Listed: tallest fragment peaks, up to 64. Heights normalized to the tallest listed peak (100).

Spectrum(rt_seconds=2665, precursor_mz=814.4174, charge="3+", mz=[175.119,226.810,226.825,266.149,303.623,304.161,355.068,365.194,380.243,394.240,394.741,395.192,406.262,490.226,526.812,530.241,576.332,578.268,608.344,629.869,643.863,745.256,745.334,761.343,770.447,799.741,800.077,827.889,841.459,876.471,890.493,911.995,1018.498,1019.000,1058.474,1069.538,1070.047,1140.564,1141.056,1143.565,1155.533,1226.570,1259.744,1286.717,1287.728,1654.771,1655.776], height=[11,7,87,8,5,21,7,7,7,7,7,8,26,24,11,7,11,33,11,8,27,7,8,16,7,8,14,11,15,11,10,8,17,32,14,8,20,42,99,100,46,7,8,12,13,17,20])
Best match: (+304.21)-TPQRPPAYAPPAEAAEGEER
Estimated confidence: 99%
PTMs: a TMTpro tag on the N-terminus
Theoretical neutral mass: 2440.2307 Da
Error: -0.2 ppm
Matched intensity: 49%
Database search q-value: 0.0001
Protein match: Pkn protein (pkn, Q6MIK7)
Species: Bdellovibrio bacteriovorus
Peak assignments: {"y1": 175.119, "PPA internal": 266.149, "y2": 304.161, "b4++": 394.240, "PPAE internal": 395.192, "b1": 406.262, "y4": 490.226, "b7++": 526.812, "y11++": 578.268, "b8++": 608.344, "b9++": 643.863, "y7": 761.343, "b4-NH3": 770.447, "y16++": 827.889, "b14++": 876.471, "b15++": 911.995, "y19++": 1018.498, "y19++ 13C": 1019.000, "y10": 1058.474, "b18++": 1069.538, "b18++ 13C": 1070.047, "y11": 1155.533, "y12": 1226.570, "b9": 1286.717, "b9 13C": 1287.728, "y16": 1654.771, "y16 13C": 1655.776}

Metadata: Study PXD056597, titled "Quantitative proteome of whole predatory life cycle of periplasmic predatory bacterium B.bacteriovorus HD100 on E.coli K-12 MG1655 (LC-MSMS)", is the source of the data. The biological source of the sample is Bdellovibrio bacteriovorus HD100. Sample details: strain: HD100 and K-12 MG1655; material: cell pellet; genotype: wild type; medium: Ca/HEPES buffer. The digestion used trypsin. Run on Orbitrap Fusion Lumos.